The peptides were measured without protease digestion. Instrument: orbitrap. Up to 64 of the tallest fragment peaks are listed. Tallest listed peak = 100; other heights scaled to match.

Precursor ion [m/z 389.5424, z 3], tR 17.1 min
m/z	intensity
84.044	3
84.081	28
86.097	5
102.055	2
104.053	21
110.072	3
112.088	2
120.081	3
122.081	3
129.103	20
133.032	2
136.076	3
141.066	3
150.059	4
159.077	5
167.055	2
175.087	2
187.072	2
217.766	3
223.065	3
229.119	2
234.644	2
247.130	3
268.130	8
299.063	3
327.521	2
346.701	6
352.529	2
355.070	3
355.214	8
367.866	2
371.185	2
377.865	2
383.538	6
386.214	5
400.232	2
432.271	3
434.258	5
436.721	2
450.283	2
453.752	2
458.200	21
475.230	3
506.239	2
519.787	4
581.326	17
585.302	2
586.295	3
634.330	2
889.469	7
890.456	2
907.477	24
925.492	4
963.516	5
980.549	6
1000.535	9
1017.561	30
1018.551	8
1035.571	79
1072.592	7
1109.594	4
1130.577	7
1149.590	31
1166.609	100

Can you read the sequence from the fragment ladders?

Precursor: m/z 389.5424; charge: 3+; neutral mass: 1165.605 Da.

y ions in order from the C-terminus, measured from water plus a proton (19.018):
y1 150.059: +131.041 = M
y3 434.258: +284.199 = a mass that would fit K + R
y4 581.326: +147.068 = F
y 980.549: +399.223 = a stretch of undetermined residues
y 1109.594: +129.045 = E
Final y -> MH+: 57.02 = G

Reading from the N-terminal end, the b series starts at a proton (1.007):
b 187.072: +186.065 = a mass that would fit W, or A + D, or E + G
b 458.200: +271.128 = a mass that would fit D + R
b 586.295: +128.095 = K
b 889.469: +303.174 = a mass that would fit F + R
b 1017.561: +128.092 = K
Gap between the last b ion and the whole peptide (MH+, less water): 131.04 = M

From b 889.469, y 434.258 and the neutral mass: 156.11 = R

What the steps support is GE[271.128 Da]KFRKM; they leave the rest open.

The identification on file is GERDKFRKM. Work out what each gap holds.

- RD: calculated 271.128, observed 271.128
Calculated mass 1165.603 Da; observed 1165.605 Da.

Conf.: 99%
Peak assignments: 1166.609 -> parent, 1017.561 -> b8, 84.081 -> imm. K-NH3, 104.053 -> imm. M, 458.200 -> b4, 581.326 -> y4, 1000.535 -> b8-NH3, 355.214 -> y5++, 889.469 -> b7, 346.701 -> y5-NH3++, 980.549 -> y7, 383.538 -> parent-H2O+++, 963.516 -> y7-NH3, 159.077 -> a2, 434.258 -> y3, 150.059 -> y1, 1109.594 -> y8, 586.295 -> b5, 84.044 -> imm. E-H2O, 432.271 -> int. KFR, 120.081 -> imm. F, 400.232 -> int. RDK, 102.055 -> imm. E, 112.088 -> imm. R-NH3, 327.521 -> y7+++, 436.721 -> b7-NH3++, 187.072 -> b2